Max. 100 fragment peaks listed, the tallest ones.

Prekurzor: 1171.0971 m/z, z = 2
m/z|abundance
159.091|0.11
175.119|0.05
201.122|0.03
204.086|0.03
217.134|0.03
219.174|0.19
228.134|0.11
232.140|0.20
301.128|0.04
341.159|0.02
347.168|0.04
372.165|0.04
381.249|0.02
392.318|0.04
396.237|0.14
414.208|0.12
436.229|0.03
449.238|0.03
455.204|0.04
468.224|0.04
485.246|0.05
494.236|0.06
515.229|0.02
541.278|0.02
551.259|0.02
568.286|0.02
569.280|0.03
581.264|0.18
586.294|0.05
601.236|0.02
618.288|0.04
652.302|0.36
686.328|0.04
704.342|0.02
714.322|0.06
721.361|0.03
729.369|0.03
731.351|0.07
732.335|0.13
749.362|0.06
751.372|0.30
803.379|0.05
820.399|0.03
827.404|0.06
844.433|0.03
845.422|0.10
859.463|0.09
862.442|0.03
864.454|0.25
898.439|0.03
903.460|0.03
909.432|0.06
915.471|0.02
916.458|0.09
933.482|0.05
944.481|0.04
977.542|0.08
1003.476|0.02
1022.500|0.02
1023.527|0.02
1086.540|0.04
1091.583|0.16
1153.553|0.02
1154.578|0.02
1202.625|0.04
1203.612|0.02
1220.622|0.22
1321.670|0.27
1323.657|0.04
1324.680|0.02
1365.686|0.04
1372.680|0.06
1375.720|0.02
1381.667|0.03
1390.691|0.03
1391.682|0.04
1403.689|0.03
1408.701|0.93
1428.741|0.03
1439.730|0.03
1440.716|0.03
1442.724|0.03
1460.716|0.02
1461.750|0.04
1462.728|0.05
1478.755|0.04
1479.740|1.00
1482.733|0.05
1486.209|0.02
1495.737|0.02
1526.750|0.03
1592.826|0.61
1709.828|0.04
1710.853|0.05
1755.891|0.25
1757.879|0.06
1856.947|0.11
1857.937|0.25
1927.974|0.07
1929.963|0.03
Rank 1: LNWATYLASTENIIVASFDGR [secure]
Mods: none | Formula: C106H161N27O33 | Matched intensity: 74% | Protein match: Dipeptidyl peptidase 4 (DPP4, P27487) | Location: 561-581
Peak labels:
159.09  immonium W
175.12  y1
228.13  b2
232.14  y2
301.13  int(NW)
347.17  y3
372.17  int(NWA)
414.21  b3
449.24  int(ATYL)
468.22  b4-NH3
485.25  b4
494.24  y4
568.29  b5-H2O
581.26  y5
586.29  b5
652.30  y6
721.36  a6
731.35  b6-H2O
732.34  b6-NH3
749.36  b6
751.37  y7
844.43  b7-H2O
845.42  b7-NH3
862.44  b7
864.45  y8
915.47  b8-H2O
916.46  b8-NH3
933.48  b8
977.54  y9
1003.48  b9-NH3
1091.58  y10
1202.63  y11-H2O
1203.61  y11-NH3
1220.62  y11
1321.67  y12
1390.69  y13-H2O
1391.68  y13-NH3
1408.70  y13
1460.72  b13-NH3
1462.73  y14-NH3
1479.74  y14
1592.83  y15
1755.89  y16
1856.95  y17
1927.97  y18

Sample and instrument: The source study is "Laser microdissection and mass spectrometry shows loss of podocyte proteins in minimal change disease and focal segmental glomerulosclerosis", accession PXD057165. Taxonomy: Homo sapiens. Sample details: material: kidney glomeruli (laser-microdissected, FFPE biopsy); clinical group: membranous nephropathy. Proteins were subjected to digestion with trypsin. Acquisition was done on Q Exactive.